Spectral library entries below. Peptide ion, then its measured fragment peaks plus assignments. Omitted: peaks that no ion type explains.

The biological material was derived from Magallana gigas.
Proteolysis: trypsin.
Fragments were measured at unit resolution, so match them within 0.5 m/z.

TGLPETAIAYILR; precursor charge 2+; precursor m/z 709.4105
pico 481.3 intens. 0.05 b5-NH3
pico 573.9 intens. 1.00 y10^2
pico 630.6 intens. 0.07 y11^2
pico 635.4 intens. 0.08 y5
pico 670.5 intens. 0.04 b7
pico 700.5 intens. 0.08 precursor-H2O^2
pico 748.5 intens. 0.07 y6
pico 819.4 intens. 0.05 y7
pico 854.4 intens. 0.03 b9
pico 920.5 intens. 0.05 y8
pico 1146.6 intens. 0.17 y10
pico 1147.6 intens. 0.08 y10 isotope
Conf.: probable, 90%

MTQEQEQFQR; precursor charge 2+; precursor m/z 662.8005
pico 450.3 intens. 0.24 y3
pico 490.2 intens. 0.09 b4
pico 537.9 intens. 0.17 y8-H2O^2
pico 546.9 intens. 0.26 y8^2
pico 578.2 intens. 0.17 y4
pico 618.3 intens. 0.12 b5
pico 654.1 intens. 1.00 precursor-H2O^2
pico 654.8 intens. 0.12 precursor-NH3^2
pico 707.4 intens. 0.22 y5
pico 708.4 intens. 0.08 y5 isotope
pico 747.3 intens. 0.10 b6
pico 835.4 intens. 0.21 y6
pico 875.3 intens. 0.11 b7
pico 964.4 intens. 0.16 y7
pico 965.4 intens. 0.09 y7 isotope
pico 1150.5 intens. 0.08 b9
Conf.: confident, 99%

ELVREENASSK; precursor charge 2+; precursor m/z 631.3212
pico 234.2 intens. 0.04 y2
pico 506.3 intens. 0.06 y5
pico 566.9 intens. 0.17 y10^2
pico 622.1 intens. 1.00 precursor-H2O^2
pico 747.3 intens. 0.05 y7-NH3
pico 756.3 intens. 0.08 b6
pico 870.4 intens. 0.05 b7
pico 941.4 intens. 0.10 b8
pico 942.4 intens. 0.04 b8 isotope
pico 1028.4 intens. 0.09 b9
pico 1029.4 intens. 0.05 b9 isotope
pico 1115.5 intens. 0.09 b10
Conf.: confident, 99%

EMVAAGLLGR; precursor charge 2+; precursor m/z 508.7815
pico 232.2 intens. 0.30 y2
pico 261.2 intens. 0.12 b2
pico 342.2 intens. 0.19 b3-H2O
pico 345.3 intens. 0.76 y3
pico 360.3 intens. 0.10 b3
pico 378.9 intens. 0.14 y8^2
pico 413.2 intens. 0.35 b4-H2O
pico 431.2 intens. 0.06 b4
pico 458.3 intens. 0.13 y4
pico 484.2 intens. 0.69 b5-H2O
pico 485.2 intens. 0.18 b5-H2O isotope
pico 498.2 intens. 0.16 y5-NH3
pico 499.8 intens. 0.34 precursor-H2O^2
pico 515.3 intens. 1.00 y5
pico 516.3 intens. 0.18 y5 isotope
pico 541.2 intens. 0.25 b6-H2O
pico 586.4 intens. 0.46 y6
pico 587.4 intens. 0.12 y6 isotope
pico 654.3 intens. 0.58 b7-H2O
pico 655.3 intens. 0.13 b7-H2O isotope
pico 657.4 intens. 0.46 y7
pico 658.4 intens. 0.15 y7 isotope
pico 672.4 intens. 0.07 b7
pico 756.5 intens. 0.23 y8
pico 757.5 intens. 0.08 y8 isotope
pico 767.4 intens. 0.21 b8-H2O
pico 768.4 intens. 0.07 b8-H2O isotope
pico 785.4 intens. 0.08 b8
Conf.: confident, 99%

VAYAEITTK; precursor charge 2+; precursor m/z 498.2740
pico 171.1 intens. 0.15 b2
pico 334.2 intens. 0.08 b3
pico 349.3 intens. 0.05 y3
pico 405.3 intens. 0.08 b4
pico 413.4 intens. 0.48 y7^2
pico 462.3 intens. 0.07 y4
pico 534.3 intens. 0.03 b5
pico 591.2 intens. 0.30 y5
pico 592.3 intens. 0.05 y5 isotope
pico 647.4 intens. 0.05 b6
pico 662.4 intens. 0.29 y6
pico 663.4 intens. 0.10 y6 isotope
pico 748.5 intens. 0.02 b7
pico 825.5 intens. 1.00 y7
pico 826.5 intens. 0.40 y7 isotope
pico 896.5 intens. 0.08 y8
pico 897.5 intens. 0.03 y8 isotope
Conf.: confident, 99%